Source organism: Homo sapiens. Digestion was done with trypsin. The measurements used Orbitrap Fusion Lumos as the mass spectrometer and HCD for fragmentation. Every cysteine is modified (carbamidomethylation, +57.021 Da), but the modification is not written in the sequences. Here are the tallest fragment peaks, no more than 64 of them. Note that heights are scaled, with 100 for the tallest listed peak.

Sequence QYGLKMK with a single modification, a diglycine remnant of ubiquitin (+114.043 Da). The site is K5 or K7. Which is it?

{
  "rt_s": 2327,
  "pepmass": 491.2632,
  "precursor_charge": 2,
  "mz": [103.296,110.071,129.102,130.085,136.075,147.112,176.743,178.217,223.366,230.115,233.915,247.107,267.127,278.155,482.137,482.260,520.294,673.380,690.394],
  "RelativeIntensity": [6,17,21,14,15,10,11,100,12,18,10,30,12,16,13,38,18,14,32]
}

y1 at 147.112 and y2 at 278.155 will fit K5 but will not fit K7. With the modification at K5, the peptide reads QYGLK(gg)MK.

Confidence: firm, 99%
Assigned peaks: 129.102: y1-H2O; 130.085: y1-NH3; 136.075: imm(Y); 147.112: y1; 278.155: y2; 482.260: parent-H2O²⁺; 520.294: y3; 673.380: y5-NH3; 690.394: y5